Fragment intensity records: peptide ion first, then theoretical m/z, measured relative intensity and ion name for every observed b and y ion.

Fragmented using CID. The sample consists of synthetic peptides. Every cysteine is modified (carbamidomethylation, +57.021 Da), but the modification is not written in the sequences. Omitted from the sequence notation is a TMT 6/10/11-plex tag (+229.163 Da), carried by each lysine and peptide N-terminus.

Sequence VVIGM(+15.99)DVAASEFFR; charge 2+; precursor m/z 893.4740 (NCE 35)
1611.829 [6] b13+
1464.761 [5] b12+
1457.709 [33] y13+
1358.641 [28] y12+
1317.692 [13] b11+
1245.557 [41] y11+
1188.650 [12] b10+
1101.618 [12] b9+
1041.500 [16] y9+
1030.580 [13] b8+
959.543 [14] b7+
926.473 [100] y8+
860.475 [76] b6+
827.405 [23] y7+
756.367 [16] y6+
745.448 [8] b5+
729.358 [3] y13++
685.330 [16] y5+
679.824 [2] y12++
598.298 [25] y4+
541.391 [54] b3+
469.256 [23] y3+
428.307 [63] b2+
414.206 [1] y7++
329.239 [45] b1+
322.187 [3] y2+

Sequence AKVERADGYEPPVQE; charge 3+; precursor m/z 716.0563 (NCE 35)
1000.054 [9] b14++
936.025 [68] b13++
923.481 [4] y14++
918.420 [2] y8+
886.576 [7] b4+
861.399 [2] y7+
837.964 [10] b11++
789.438 [100] b10++
757.534 [1] b3+
724.917 [7] b9++
698.336 [4] y6+
695.318 [14] y12++
658.465 [3] b2+
643.385 [4] b8++
630.796 [15] y11++
614.874 [18] b7++
569.293 [28] y5+
557.361 [1] b6++
521.842 [1] b5++
472.240 [2] y4+
443.792 [1] b4++
276.119 [2] y2+

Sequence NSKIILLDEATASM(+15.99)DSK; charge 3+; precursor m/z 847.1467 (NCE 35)
1555.946 [2] b10+
1525.762 [1] y12+
1484.909 [1] b9+
1412.678 [2] y11+
1355.866 [3] b8+
1299.594 [4] y10+
1240.839 [3] b7+
1184.567 [9] y9+
1127.755 [3] b6+
1098.614 [2] y16++
1082.582 [8] b16++
1055.524 [10] y8+
1055.098 [1] y15++
1039.066 [26] b15++
1014.671 [3] b5+
984.487 [14] y7+
981.553 [5] b14++
908.035 [24] b13++
901.587 [3] b4+
883.439 [14] y6+
876.469 [1] y14++
864.519 [20] b12++
829.000 [71] b11++
819.927 [100] y13++
812.402 [34] y5+
788.503 [3] b3+
778.477 [71] b10++
763.385 [1] y12++
742.958 [53] b9++
725.370 [10] y4+
706.842 [2] y11++
678.437 [85] b8++
620.923 [13] b7++
578.335 [12] y3+
564.381 [29] b6++
507.839 [22] b5++
463.308 [26] y2+
451.297 [8] b4++
442.223 [2] y6++
406.705 [1] y5++
394.755 [3] b3++
376.276 [11] y1+
344.213 [1] b1+

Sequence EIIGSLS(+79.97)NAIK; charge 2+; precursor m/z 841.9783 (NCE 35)
1324.744 [9] y10+
1307.681 [31] b10+
1211.660 [33] y9+
1194.597 [7] b9+
1123.560 [6] b8+
1098.576 [17] y8+
1041.554 [5] y7+
1009.517 [3] b7+
954.522 [7] y6+
729.434 [46] b5+
674.440 [43] y4+
662.876 [4] y10++
642.402 [34] b4+
606.334 [76] y9++
585.381 [37] b3+
560.397 [10] y3+
549.792 [5] y8++
489.360 [38] y2+
477.765 [4] y6++
472.297 [29] b2+
376.276 [100] y1+
359.213 [25] b1+

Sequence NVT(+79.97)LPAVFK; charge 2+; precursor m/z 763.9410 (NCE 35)
1183.669 [2] y8+
1151.606 [3] b8+
1084.600 [3] y7+
1004.538 [7] b7+
905.469 [4] b6+
903.586 [79] y6+
790.502 [100] y5+
737.380 [8] b4+
693.450 [5] y4+
624.296 [3] b3+
622.413 [8] y3+
523.344 [17] y2+
443.282 [13] b2+
376.276 [10] y1+
344.213 [10] b1+

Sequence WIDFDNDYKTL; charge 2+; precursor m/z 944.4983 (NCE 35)
1472.747 [22] y10+
1359.663 [28] y9+
1298.589 [7] b8+
1244.636 [84] y8+
1135.526 [73] b7+
1097.568 [13] y7+
1020.499 [5] b6+
982.541 [57] y6+
906.456 [62] b5+
878.951 [22] b10++
868.498 [6] y5+
828.427 [37] b9++
791.429 [8] b4+
753.471 [83] y4+
736.877 [2] y10++
644.361 [100] b3+
622.822 [2] y8++
590.407 [9] y3+
529.334 [19] b2+
416.250 [23] b1+

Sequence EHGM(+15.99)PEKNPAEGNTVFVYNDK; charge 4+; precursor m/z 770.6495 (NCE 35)
1156.591 [15] b17++
1113.614 [2] y7+
1107.057 [17] b16++
1033.522 [33] b15++
1014.546 [27] y6+
983.988 [6] b14++
933.464 [4] b13++
902.107 [17] b20+++
876.443 [2] b12++
867.477 [17] y5+
863.765 [27] b19+++
847.932 [8] b11++
783.411 [4] b10++
771.396 [6] b17+++
700.329 [4] b4+
699.366 [8] b8++
689.351 [100] b15+++
656.328 [46] b14+++
642.345 [6] b7++
622.645 [4] b13+++
607.835 [4] y8++
605.346 [38] y3+
565.624 [2] b11+++
507.777 [4] y6++
491.303 [19] y2+
434.242 [2] y5++
384.708 [8] y4++
376.276 [23] y1+

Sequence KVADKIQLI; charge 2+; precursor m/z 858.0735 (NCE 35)
1342.903 [4] b6+
1128.719 [9] y8+
1029.651 [5] y7+
958.613 [5] y6+
872.561 [58] b4+
843.586 [51] y5+
792.526 [51] b8++
757.534 [14] b3+
735.984 [100] b7++
686.497 [5] b2+
671.955 [21] b6++
615.413 [28] b5++
587.428 [16] b1+
479.810 [23] y6++
436.784 [2] b4++

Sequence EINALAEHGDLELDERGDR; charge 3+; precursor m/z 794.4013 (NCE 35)
1749.886 [5] b14+
1521.775 [2] b12+
1279.648 [20] b10+
1164.621 [3] b9+
1107.600 [7] b8+
1104.042 [100] b18++
1102.549 [5] y9+
1046.529 [2] b17++
1018.018 [3] b16++
1011.996 [5] y18++
970.541 [32] b7+
955.454 [8] y17++
939.968 [13] b15++
898.432 [13] y16++
875.446 [68] b14++
862.914 [2] y15++
860.422 [3] y7+
841.498 [17] b6+
817.933 [8] b13++
806.372 [7] y14++
770.461 [20] b5+
761.391 [30] b12++
747.338 [5] y6+
706.332 [33] y12++
696.870 [18] b11++
657.377 [15] b4+
640.328 [30] b10++
637.802 [7] y11++
632.311 [12] y5+
609.291 [2] y10++
586.340 [7] b3+
582.814 [7] b9++
554.303 [12] b8++
551.778 [28] y9++
503.268 [2] y4+
472.297 [5] b2+
430.715 [7] y7++
359.213 [7] b1+
347.167 [3] y3+
316.659 [13] y5++

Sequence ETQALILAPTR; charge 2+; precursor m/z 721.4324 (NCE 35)
1267.746 [12] b10+
1083.652 [88] y10+
1069.646 [93] b8+
998.608 [79] b7+
982.604 [29] y9+
885.524 [100] b6+
854.546 [46] y8+
783.509 [42] y7+
772.440 [97] b5+
670.425 [46] y6+
659.356 [58] b4+
588.319 [39] b3+
557.341 [54] y5+
460.260 [22] b2+
444.257 [40] y4+
427.777 [8] y8++
373.219 [32] y3+
359.213 [45] b1+

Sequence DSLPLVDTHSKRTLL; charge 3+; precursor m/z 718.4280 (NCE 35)
1184.731 [2] y8+
1070.593 [1] b8+
1011.591 [5] b14++
969.545 [38] b7+
955.049 [3] b13++
946.625 [3] y6+
905.043 [7] y14++
861.527 [4] y13++
859.593 [1] y5+
854.518 [3] b6+
826.475 [4] b11++
804.985 [14] y12++
756.459 [2] y11++
755.450 [5] b5+
699.917 [8] y10++
650.383 [4] y9++
647.846 [2] b10++
642.366 [1] b4+
604.330 [1] b9++
592.869 [100] y8++
545.313 [12] b3+
542.345 [3] y7++
473.816 [2] y6++
432.229 [4] b2+
345.197 [4] b1+

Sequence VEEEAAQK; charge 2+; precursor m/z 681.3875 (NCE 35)
1033.536 [100] y7+
986.499 [53] b7+
904.494 [66] y6+
858.441 [68] b6+
787.404 [46] b5+
775.451 [62] y5+
716.366 [68] b4+
646.409 [98] y4+
587.324 [58] b3+
575.371 [56] y3+
517.272 [3] y7++
504.334 [41] y2+
458.281 [70] b2+
452.750 [4] y6++
388.229 [2] y5++
376.276 [62] y1+
329.239 [36] b1+